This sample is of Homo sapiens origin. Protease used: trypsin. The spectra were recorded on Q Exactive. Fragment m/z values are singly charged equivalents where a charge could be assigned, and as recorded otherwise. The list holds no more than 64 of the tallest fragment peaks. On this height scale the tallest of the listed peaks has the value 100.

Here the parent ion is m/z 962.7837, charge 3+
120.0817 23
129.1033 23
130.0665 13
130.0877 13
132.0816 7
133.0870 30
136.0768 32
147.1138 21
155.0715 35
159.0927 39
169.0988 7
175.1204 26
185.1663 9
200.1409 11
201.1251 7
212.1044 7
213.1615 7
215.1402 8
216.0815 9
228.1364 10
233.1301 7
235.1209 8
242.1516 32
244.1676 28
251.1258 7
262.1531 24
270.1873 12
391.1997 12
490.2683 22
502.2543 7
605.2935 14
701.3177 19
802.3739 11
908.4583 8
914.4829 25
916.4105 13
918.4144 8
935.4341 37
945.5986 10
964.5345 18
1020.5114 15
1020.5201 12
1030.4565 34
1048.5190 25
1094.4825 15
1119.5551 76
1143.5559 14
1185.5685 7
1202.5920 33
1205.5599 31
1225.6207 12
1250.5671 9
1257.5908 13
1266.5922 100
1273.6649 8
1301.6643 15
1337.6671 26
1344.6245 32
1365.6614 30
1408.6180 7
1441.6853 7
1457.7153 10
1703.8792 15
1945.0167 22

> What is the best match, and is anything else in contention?
WGDWRPHLAM(ox)VLSNLNNNM(ox)DVESR (confidence 99%)

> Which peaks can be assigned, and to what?
1266.5922 b(10) | 1119.5551 b(9) | 159.0927 immonium W | 935.4341 b(7) | 1030.4565 y(9)-CH4SO | 1202.5920 b(10)-CH4SO | 1344.6245 y(12)-CH4SO | 1365.6614 b(11) | 175.1204 y(1) | 1337.6671 a(11) | 1048.5190 b(8) | 262.1531 y(2) | 490.2683 y(4) | 701.3177 b(5) | 1301.6643 b(11)-CH4SO | 605.2935 y(5) | 1257.5908 y(11)-CH4SO | 1020.5201 a(8) | 391.1997 y(3) | 802.3739 y(14)-NH3^2+ | 1457.7153 y(13)-CH4SO | 918.4144 b(7)-NH3 | 1408.6180 y(12)

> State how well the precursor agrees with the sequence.
A theoretical m/z of 962.7852 puts the error at -1.5 ppm.

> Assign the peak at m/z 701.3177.
m/z: 701.3177 | Ion: b(5) | Description: the first 5 residues (WGDWR), charge 1+

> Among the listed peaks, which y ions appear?
y1, y2, y3, y4, y5 and y12.